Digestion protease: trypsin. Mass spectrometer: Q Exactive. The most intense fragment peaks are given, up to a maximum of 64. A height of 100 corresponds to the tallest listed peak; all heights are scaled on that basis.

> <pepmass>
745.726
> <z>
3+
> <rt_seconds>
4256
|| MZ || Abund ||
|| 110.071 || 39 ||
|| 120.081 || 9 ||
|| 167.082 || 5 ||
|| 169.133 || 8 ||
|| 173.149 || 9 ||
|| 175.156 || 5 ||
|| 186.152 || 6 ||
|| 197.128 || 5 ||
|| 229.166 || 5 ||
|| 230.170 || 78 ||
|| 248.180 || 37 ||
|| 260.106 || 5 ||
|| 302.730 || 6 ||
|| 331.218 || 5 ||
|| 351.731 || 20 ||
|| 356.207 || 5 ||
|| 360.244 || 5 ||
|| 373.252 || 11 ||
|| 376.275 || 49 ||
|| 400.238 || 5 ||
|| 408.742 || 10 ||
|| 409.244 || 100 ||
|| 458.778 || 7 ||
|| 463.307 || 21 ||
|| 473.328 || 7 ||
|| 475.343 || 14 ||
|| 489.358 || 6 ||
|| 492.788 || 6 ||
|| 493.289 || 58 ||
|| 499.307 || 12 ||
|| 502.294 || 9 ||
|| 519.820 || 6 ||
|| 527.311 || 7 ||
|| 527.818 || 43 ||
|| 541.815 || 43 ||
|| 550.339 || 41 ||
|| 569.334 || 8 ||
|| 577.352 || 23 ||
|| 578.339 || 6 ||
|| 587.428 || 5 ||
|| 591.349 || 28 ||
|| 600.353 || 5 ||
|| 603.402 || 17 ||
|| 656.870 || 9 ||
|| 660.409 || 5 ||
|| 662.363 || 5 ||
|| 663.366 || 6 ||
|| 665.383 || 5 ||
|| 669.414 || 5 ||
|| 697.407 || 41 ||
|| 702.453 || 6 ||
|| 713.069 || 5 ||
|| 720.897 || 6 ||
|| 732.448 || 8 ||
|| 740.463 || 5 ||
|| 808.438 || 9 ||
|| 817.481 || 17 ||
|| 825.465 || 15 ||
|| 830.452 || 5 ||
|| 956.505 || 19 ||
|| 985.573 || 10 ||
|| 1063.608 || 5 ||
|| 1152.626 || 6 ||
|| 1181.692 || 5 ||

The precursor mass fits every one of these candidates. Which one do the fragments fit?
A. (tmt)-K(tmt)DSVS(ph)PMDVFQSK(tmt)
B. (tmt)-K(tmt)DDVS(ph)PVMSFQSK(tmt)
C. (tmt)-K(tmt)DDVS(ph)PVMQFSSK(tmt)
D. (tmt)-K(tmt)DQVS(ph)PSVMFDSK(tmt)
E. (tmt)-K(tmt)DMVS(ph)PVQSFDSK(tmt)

It is C, (tmt)-K(tmt)DDVS(ph)PVMQFSSK(tmt). How many b and y ions match? 6 for A, 11 for B, 13 for C, 6 for D and 6 for E.

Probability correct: 99%
Fragment ions:
| m/z | ion |
|---|---|
| 120.081 | immonium F |
| 169.133 | internal PV-28 |
| 197.128 | internal PV |
| 230.170 | tag ion |
| 260.106 | internal MQ |
| 351.731 | b2^2 |
| 376.275 | y1 |
| 400.238 | b3-18^2 |
| 409.244 | b3^2 |
| 458.778 | b4^2 |
| 463.307 | y2 |
| 493.289 | b5-98^2 |
| 541.815 | b6-98^2 |
| 550.339 | y3 |
| 587.428 | b1 |
| 591.349 | b7-98^2 |
| 656.870 | b8-98^2 |
| 697.407 | y4 |
| 702.453 | b2 |
| 713.069 | p-98^3 |
| 720.897 | b9-98^2 |
| 808.438 | y5-17 |
| 817.481 | b3 |
| 825.465 | y5 |
| 956.505 | y6 |
| 985.573 | b5-98 |
| 1152.626 | y8 |
| 1181.692 | b7-98 |